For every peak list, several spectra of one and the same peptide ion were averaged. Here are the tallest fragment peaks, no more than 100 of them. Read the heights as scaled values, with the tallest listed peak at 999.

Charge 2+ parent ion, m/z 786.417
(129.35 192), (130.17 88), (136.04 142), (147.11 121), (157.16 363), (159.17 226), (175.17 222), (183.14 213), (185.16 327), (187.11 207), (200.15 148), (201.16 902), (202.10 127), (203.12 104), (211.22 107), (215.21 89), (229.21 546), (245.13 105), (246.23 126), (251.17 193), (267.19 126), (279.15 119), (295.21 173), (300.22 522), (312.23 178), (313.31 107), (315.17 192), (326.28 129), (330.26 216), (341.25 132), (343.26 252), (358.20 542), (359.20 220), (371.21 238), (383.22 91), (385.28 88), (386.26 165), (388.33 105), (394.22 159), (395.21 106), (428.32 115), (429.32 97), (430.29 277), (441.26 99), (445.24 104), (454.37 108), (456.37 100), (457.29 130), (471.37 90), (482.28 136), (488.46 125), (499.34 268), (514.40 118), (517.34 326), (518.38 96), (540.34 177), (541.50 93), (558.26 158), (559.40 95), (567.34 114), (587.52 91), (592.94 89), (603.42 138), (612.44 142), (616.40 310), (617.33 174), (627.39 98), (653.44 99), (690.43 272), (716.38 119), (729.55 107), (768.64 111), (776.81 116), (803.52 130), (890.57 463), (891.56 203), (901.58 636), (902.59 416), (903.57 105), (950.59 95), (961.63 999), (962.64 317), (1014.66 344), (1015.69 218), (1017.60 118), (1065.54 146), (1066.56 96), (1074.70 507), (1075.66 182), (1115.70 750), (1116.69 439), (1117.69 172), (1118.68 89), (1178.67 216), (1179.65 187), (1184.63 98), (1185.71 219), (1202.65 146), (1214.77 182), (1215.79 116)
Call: DIEVTIDGLVSSPAR
Certainty: 0.99
PTMs: none | Chemical formula: C67H114N18O25 | Order not fixed by the main ion series: D1-I2, D7-G8
Annotation: 201.16 (a2), 1115.70 (y11), 901.58 (y9), 229.21 (b2), 358.20 (b3), 1116.69 (y11 isotope), 902.59 (y9 isotope), 157.16 (y1-H2O), 1014.66 (y10), 517.34 (y5), 616.40 (y6), 430.29 (y4), 343.26 (y3), 175.17 (y1), 1015.69 (y10 isotope), 330.26 (a3), 1214.77 (y12), 540.34 (b5-H2O), 558.26 (b5), 457.29 (b4), 326.28 (y3-NH3), 246.23 (y2), 1215.79 (y12 isotope), 211.22 (b2-H2O), 729.55 (y7), 653.44 (b6-H2O), 518.38 (y5 isotope)

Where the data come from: The sample material stems from Zea mays. Dissociation method: HCD. The fragment scans are low resolution (about ±0.5 m/z).